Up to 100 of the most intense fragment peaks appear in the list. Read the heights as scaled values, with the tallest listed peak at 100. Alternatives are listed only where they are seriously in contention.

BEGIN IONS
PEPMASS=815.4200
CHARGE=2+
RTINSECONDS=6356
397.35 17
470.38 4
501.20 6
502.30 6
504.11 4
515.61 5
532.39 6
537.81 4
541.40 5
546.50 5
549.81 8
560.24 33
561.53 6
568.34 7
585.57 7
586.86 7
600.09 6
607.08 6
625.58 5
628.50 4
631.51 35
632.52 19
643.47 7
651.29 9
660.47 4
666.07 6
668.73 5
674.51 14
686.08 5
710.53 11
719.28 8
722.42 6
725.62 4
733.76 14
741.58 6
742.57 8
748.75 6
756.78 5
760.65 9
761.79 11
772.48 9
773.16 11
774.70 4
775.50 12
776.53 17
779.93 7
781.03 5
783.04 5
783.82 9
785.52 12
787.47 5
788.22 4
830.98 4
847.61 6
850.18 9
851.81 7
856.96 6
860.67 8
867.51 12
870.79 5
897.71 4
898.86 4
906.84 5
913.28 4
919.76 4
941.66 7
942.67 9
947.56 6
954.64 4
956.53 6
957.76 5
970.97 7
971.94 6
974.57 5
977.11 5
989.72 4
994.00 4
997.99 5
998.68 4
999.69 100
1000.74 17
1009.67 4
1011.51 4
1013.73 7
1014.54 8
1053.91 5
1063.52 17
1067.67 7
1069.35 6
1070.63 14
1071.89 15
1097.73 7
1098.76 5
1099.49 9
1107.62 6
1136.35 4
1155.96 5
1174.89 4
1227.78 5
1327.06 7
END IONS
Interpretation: [-17.0265]-QVWYAPEVTAVVER, confident, 99%
PTMs: cyclisation to pyroglutamate on the N-terminus; Formula: C76H112N18O22; Calculated mass: 1628.8199 Da; Precursor error: +3.4 ppm
Fragment annotation: {"397.35": "b3", "502.30": "y4", "532.39": "a4", "560.24": "b4", "631.51": "b5", "674.51": "y6", "710.53": "b6-H2O or y12++", "956.53": "b8", "999.69": "y9", "1000.74": "y9 isotope", "1070.63": "y10", "1227.78": "b11"}

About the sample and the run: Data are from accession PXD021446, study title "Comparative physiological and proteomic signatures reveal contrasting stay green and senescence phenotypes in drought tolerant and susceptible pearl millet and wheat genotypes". Species listed for the study: Triticum aestivum and [Pennisetum] glaucum subsp. monodii. Sample details: extract: total protein, SDS-PAGE pre-fractionated, in-gel tryptic digest. The proteins underwent trypsin digestion. How were the spectra acquired? On LTQ Orbitrap Elite, using CID. The fragment scans are low resolution (about ±0.5 m/z).